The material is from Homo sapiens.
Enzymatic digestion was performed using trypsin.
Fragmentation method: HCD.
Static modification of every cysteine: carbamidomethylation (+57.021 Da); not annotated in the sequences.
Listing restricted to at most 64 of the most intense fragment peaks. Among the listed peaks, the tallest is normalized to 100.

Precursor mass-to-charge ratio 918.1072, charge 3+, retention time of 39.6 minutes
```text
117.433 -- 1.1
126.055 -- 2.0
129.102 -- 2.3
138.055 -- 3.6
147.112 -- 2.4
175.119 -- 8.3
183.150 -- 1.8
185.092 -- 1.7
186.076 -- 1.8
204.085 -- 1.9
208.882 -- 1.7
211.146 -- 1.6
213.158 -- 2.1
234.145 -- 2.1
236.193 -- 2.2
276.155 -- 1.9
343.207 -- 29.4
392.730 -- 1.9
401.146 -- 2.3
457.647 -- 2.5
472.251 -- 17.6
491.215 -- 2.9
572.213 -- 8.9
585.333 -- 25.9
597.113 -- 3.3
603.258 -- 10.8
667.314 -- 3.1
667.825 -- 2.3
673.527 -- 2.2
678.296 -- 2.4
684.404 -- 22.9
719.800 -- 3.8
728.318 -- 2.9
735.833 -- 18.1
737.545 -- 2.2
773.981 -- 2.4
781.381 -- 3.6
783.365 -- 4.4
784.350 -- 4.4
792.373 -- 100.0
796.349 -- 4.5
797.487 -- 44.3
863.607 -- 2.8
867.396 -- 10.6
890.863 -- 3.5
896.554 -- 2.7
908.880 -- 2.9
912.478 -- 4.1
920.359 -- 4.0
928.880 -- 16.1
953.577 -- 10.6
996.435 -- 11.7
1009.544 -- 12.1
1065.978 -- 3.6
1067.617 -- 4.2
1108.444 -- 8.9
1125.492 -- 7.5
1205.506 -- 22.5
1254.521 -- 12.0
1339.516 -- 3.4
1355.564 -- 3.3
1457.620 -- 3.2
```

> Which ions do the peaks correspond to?
ion	m/z
y(1)	175.119
y(3)	343.207
y(4)	472.251
y(5)	585.333
y(6)	684.404
y(7)	797.487
y(8)	896.554
y(9)	953.577
y(10)	1067.617
b(6)	667.314
b(7)	796.349
b(8)	867.396
b(9)	996.435
b(10)	1125.492
b(11)	1254.521
b(12)	1355.564
b(12)(2+)	678.296
b(17)(2+)	928.880
b(10)-NH3	1108.444
b(13)-H2O(2+)	719.800
b(17)-NH3(2+)	920.359
PS internal	185.092
VL internal	213.158

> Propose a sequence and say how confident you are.
[-17.0265]-QNPSTREAEEETTNDNGVLVLEPAR [0.99]

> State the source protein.
Cell surface glycoprotein MUC18 (MCAM, P43121), residues 287 to 311.

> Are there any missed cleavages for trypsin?
Count: 1. Location: after R6.

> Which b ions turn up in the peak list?
b6, b7, b8, b9, b10, b11, b12 and b17.

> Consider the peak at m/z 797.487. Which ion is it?
Assignment for m/z 797.487: y(7), i.e. the last 7 residues (LVLEPAR), charge 1+.